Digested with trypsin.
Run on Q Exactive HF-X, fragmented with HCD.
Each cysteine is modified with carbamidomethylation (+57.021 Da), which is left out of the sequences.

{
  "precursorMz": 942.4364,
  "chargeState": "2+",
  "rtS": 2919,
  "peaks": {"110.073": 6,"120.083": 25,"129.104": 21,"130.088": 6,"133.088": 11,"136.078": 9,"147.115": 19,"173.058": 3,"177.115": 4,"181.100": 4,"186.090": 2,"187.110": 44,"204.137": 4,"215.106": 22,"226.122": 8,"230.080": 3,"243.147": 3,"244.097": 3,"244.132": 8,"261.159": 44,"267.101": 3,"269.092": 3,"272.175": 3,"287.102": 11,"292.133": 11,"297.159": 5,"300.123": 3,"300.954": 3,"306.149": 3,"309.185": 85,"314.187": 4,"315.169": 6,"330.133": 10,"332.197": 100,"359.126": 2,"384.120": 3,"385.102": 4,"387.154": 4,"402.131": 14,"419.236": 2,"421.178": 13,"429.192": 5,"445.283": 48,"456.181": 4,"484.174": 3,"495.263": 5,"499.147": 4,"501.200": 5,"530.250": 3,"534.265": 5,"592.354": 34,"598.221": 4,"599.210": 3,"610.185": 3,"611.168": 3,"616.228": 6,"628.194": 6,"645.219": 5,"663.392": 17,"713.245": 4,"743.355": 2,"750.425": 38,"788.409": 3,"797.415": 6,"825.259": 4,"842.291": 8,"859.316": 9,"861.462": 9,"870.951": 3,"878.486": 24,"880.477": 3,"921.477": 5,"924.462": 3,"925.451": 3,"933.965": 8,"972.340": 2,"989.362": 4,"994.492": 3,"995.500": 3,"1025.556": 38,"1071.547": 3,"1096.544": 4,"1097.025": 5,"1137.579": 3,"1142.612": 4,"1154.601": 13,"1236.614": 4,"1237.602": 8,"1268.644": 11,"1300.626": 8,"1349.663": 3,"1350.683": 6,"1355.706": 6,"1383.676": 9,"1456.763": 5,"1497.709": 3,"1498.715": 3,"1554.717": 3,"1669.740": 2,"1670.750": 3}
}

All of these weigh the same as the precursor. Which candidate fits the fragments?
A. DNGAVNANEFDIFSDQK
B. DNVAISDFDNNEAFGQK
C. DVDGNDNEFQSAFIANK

The peptide is DVDGNDNEFQSAFIANK (C). b and y ions matched in the spectrum: 3 for A, 3 for B and 19 for C.

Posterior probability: 0.99
Peak labels: [(120.08, "immonium F"), (129.10, "y1-H2O"), (130.09, "y1-NH3"), (147.12, "y1"), (173.06, "int. DG"), (186.09, "int. AN"), (187.11, "a2"), (215.11, "b2"), (230.08, "int. ND"), (243.15, "y2-H2O"), (244.10, "int. NE"), (244.13, "y2-NH3"), (261.16, "y2"), (287.10, "int. DGN"), (306.15, "int. SAF"), (314.19, "y3-H2O"), (315.17, "y3-NH3"), (330.13, "b3"), (332.20, "y3"), (359.13, "int. DNE"), (387.15, "b4"), (402.13, "int. DGND"), (419.24, "int. SAFI"), (445.28, "y4"), (484.17, "b5-NH3"), (501.20, "b5"), (592.35, "y5"), (598.22, "b6-H2O"), (616.23, "b6"), (663.39, "y6"), (713.25, "b7-NH3"), (750.43, "y7"), (842.29, "b8-NH3"), (859.32, "b8"), (861.46, "y8-NH3"), (878.49, "y8"), (989.36, "b9-NH3"), (1025.56, "y9"), (1137.58, "y10-NH3"), (1154.60, "y10"), (1268.64, "y11"), (1383.68, "y12"), (1497.71, "y13"), (1498.72, "y13+i")]